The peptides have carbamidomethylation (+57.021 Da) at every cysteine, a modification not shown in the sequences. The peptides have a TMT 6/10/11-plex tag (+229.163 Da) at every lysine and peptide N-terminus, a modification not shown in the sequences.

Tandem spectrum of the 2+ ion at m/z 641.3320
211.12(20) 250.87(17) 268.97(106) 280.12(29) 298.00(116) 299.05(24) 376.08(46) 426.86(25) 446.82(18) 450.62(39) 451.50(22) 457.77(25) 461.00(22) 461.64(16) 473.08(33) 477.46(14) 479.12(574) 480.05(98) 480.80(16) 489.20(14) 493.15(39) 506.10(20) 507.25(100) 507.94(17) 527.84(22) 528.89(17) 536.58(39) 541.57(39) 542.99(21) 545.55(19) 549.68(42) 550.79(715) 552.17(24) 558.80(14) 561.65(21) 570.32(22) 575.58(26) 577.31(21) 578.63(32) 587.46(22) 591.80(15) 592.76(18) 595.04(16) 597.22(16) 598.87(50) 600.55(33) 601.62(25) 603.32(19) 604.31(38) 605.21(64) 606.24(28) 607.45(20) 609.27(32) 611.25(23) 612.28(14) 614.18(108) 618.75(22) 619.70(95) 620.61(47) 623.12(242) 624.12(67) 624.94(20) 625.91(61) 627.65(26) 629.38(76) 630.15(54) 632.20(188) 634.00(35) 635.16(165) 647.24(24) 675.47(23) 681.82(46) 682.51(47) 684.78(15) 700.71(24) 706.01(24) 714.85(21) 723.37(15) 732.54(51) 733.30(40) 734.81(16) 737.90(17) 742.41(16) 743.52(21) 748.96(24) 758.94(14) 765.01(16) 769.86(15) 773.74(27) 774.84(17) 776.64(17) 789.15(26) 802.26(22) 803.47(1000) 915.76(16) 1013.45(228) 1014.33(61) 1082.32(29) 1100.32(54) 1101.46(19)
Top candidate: FEEPAPLSY - 99%
Modifications: only the fixed ones
Monoisotopic mass: 1280.6492 Da
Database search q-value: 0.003
Species: Homo sapiens
Neutral mass: 1280.649 Da
Specificity: one end was not made by the enzyme
Peak identities: 803.47 [b5], 479.12 [y4], 1013.45 [b7], 632.20 [parent-H2O++], 635.16 [b3], 268.97 [y2], 480.05 [y4 iso1], 1014.33 [b7 iso1], 1100.32 [b8], 647.24 [y6], 1101.46 [b8 iso1]

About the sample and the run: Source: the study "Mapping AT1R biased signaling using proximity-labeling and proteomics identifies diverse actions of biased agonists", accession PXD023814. Species sampled: Homo sapiens. Sample details: material: cells (streptavidin-enriched proximity-labeled proteins); genotype: doxycycline-inducible AT1R-APEX overexpression; extract: biotin-streptavidin enrichment; method: TMT multiplexed labeling, Orbitrap. The protease here was trypsin. Fragmentation by CID. Low-resolution MS/MS; allow 0.5 m/z on fragment masses.